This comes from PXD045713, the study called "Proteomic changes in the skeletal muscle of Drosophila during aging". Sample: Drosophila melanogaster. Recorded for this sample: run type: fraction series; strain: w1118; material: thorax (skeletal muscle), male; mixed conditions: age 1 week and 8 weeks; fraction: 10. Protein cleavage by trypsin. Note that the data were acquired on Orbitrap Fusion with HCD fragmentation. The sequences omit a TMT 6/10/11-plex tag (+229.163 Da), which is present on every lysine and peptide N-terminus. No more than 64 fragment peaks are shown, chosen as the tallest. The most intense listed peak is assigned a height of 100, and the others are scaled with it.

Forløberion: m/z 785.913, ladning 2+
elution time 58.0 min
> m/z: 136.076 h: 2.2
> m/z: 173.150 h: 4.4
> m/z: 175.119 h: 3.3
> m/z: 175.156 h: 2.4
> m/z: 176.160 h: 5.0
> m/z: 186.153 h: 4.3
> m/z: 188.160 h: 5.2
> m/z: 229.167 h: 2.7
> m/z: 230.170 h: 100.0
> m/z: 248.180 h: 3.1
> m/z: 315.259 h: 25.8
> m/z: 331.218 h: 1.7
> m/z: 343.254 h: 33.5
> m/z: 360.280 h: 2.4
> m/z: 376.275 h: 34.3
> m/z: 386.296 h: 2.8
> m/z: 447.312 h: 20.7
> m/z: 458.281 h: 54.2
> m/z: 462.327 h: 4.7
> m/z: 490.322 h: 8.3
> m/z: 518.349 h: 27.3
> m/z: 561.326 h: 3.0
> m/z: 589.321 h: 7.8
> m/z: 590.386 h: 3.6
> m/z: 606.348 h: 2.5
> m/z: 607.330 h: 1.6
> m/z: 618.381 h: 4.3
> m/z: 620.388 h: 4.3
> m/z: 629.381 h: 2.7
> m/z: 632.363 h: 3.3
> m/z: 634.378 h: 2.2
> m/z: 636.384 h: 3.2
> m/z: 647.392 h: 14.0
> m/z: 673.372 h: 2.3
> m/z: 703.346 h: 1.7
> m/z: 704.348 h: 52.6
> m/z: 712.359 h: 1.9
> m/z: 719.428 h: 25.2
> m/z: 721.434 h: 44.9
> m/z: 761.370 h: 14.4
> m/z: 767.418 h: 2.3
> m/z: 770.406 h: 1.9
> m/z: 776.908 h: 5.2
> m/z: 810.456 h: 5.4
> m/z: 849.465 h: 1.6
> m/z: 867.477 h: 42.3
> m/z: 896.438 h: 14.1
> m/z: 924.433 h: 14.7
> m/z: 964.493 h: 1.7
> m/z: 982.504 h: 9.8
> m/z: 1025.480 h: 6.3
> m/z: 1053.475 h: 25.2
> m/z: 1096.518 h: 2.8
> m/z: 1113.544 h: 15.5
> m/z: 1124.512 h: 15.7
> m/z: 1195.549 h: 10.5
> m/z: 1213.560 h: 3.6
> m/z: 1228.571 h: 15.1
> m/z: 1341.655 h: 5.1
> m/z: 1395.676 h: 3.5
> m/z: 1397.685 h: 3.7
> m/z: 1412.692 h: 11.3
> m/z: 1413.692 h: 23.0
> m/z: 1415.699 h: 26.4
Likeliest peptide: IDMDGYEAAK - confident, 99%
Chemical formula: C63[13C]8H113N13[15N]2O22S
Matched intensity: 71%
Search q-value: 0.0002
Measured neutral mass: 1569.811 Da
Residues the ladder does not order: none
Fragment annotation:
y1	376.28
y2	447.31
y3	518.35
y4	647.39
y5	810.46
y6	867.48
y7	982.50
y8	1113.54
y9	1228.57
b1	343.25
b2	458.28
b3	589.32
b4	704.35
b5	761.37
b6	924.43
b7	1053.48
b8	1124.51
b9	1195.55
y4-H2O	629.38
y6-H2O	849.47
y7-H2O	964.49
y8-NH3	1096.52
a1	315.26
a3	561.33
a6	896.44
a7	1025.48
parent-H2O++	776.91
imm. Y	136.08
whole tag	230.17